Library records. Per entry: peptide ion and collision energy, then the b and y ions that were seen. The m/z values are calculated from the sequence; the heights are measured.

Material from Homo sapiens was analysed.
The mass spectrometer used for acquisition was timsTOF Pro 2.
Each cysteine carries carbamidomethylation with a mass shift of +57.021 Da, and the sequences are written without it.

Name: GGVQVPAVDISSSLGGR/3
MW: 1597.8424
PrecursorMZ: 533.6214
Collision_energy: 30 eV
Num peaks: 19
289.162 665 y3
342.177 621 b4
402.246 378 y4
441.246 338 b5
489.278 585 y5
495.764 310 y10++
531.283 231 y11++
538.298 227 b6
576.310 538 y6
579.809 215 y12++
629.344 665 y13++
663.342 999 y7
708.404 597 b8
776.426 386 y8
823.431 318 b9
891.453 474 y9
936.515 354 b10
990.521 314 y10
1061.559 354 y11

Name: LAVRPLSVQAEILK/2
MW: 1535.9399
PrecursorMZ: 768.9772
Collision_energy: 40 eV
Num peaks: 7
502.324 409 y4
737.467 576 b7
836.535 999 b8
964.594 480 b9
1035.631 690 b10
1164.674 590 b11
1277.758 290 b12

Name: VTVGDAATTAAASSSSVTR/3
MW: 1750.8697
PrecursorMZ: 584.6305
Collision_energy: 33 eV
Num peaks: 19
362.185 318 y7++
375.235 233 y3
462.267 315 y4
472.240 262 b5
543.277 256 b6
549.299 728 y5
614.314 269 b7
636.331 453 y6
715.362 233 b8
723.363 999 y7
776.384 269 y17++
794.400 487 y8
816.410 370 b9
865.437 226 y9
887.447 142 b10
936.474 419 y10
958.484 212 b11
1037.522 178 y11
1138.570 212 y12

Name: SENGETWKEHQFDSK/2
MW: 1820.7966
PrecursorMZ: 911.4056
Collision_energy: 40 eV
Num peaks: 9
331.125 258 b3
388.146 199 b4
496.240 266 y4
517.189 999 b5
804.316 278 b7
1018.495 121 y8
1305.622 320 y10
1434.665 220 y11
1491.686 107 y12

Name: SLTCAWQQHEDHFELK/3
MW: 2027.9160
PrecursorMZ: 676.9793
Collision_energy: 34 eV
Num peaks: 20
260.197 736 y2
302.171 221 b3
337.187 571 y5++
527.751 539 y8++
533.239 32 b5
536.308 464 y4
655.810 470 y10++
673.367 555 y5
747.315 285 b12++
748.849 467 y11++
784.368 606 y12++
788.394 392 y6
847.377 230 b7
864.383 999 y13++
885.370 522 b14++
914.907 957 y14++
917.436 201 y7
1054.495 282 y8
1182.554 175 y9
1310.612 250 y10